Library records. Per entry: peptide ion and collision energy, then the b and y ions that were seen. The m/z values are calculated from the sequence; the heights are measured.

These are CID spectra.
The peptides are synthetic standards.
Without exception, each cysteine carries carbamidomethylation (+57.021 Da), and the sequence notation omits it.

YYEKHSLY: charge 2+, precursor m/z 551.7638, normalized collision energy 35
182.08 [900] <y1>
292.64 [200] <b4(2+)>
295.17 [700] <y2>
327.13 [2199] <b2>
382.20 [200] <y3>
388.70 [300] <y6(2+)>
404.68 [900] <b6(2+)>
456.18 [800] <b3>
461.23 [9999] <b7(2+)>
470.23 [3000] <y7(2+)>
519.26 [1100] <y4>
584.27 [200] <b4>
647.35 [2099] <y5>
721.33 [300] <b5>
776.39 [6098] <y6>
808.36 [1200] <b6>
921.45 [1600] <b7>
939.46 [900] <y7>

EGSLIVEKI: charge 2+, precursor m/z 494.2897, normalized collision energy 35
260.20 [4458] <y2>
274.10 [120] <b3>
357.74 [602] <y6(2+)>
387.19 [482] <b4>
389.24 [6747] <y3>
428.74 [1084] <b8(2+)>
488.31 [9999] <y4>
500.27 [361] <b5>
599.34 [843] <b6>
601.39 [3493] <y5>
714.48 [482] <y6>
728.38 [1084] <b7>
801.51 [241] <y7>
856.48 [1566] <b8>

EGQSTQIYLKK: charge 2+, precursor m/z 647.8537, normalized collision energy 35
275.21 [2307] <y2>
388.29 [2307] <y3>
490.79 [1538] <y8(2+)>
551.36 [7690] <y4>
554.82 [1538] <y9(2+)>
574.80 [769] <b10(2+)>
583.33 [9999] <y10(2+)>
664.44 [3076] <y5>
792.50 [3845] <y6>
893.55 [3845] <y7>
980.58 [6152] <y8>
1020.50 [1538] <b9>
1148.59 [1538] <b10>

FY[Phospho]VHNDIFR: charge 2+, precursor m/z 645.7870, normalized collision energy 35
322.19 [1800] <y2>
391.11 [7402] <b2>
401.20 [1100] <y6(2+)>
428.65 [100] <b6(2+)>
435.27 [4599] <y3>
450.74 [1400] <y7(2+)>
490.17 [3501] <b3>
550.30 [2300] <y4>
572.25 [3200] <y8(2+)>
627.23 [4899] <b4>
664.34 [7201] <y5>
741.28 [1500] <b5>
801.40 [9999] <y6>
856.30 [3798] <b6>
900.47 [7402] <y7>
969.39 [1600] <b7>
1116.46 [1100] <b8>
1143.50 [200] <y8>